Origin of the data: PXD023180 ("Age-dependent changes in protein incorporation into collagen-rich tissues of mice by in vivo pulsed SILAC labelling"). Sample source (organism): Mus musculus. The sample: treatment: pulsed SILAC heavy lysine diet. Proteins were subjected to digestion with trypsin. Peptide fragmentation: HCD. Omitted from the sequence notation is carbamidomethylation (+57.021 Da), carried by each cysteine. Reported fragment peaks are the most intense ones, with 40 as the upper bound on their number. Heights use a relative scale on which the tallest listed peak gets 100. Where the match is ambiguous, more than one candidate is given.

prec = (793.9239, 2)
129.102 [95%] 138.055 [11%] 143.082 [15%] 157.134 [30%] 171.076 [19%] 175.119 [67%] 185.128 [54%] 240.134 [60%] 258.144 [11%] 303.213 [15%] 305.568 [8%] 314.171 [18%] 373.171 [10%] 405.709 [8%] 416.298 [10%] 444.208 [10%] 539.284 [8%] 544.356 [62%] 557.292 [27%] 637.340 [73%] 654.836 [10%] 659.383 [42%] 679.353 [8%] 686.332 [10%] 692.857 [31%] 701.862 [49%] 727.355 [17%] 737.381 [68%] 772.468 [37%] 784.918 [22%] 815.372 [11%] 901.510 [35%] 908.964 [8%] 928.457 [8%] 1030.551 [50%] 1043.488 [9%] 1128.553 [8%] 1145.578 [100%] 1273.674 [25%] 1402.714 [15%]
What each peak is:
m/z 175.119: y1 +R
m/z 303.213: y2 +K
m/z 416.298: y3 +L
m/z 544.356: y4 +Q
m/z 659.383: y5 +D
m/z 772.468: y6 +I
m/z 901.510: y7 +E
m/z 1030.551: y8 +E
m/z 1145.578: y9 +D
m/z 1273.674: y10 +K
m/z 637.340: y10^2
m/z 1402.714: y11 +E
m/z 701.862: y11^2
m/z 737.381: y12^2 +A
m/z 185.128: b2 +IA
m/z 314.171: b3 +E
m/z 557.292: b5 +KD
m/z 686.332: b6 +E
m/z 815.372: b7 +E
m/z 928.457: b8 +I
m/z 1043.488: b9 +D
m/z 1128.553: y9-17
m/z 692.857: y11-18^2
m/z 539.284: b5-18
m/z 157.134: a2
m/z 784.918: precursor-18^2
m/z 240.134: internal EK-18
m/z 258.144: internal EK
m/z 373.171: internal EKD
m/z 444.208: internal AEKD
Interpretation: IAEKDEEIDQLKR - firm
Mods: none
Molecular formula: C67H115N19O25
Calculated mass: 1585.8312 Da
Cleavages seen: 12 of 12
Precursor neutral mass: 1585.833 Da
Order not shown by the fragments: none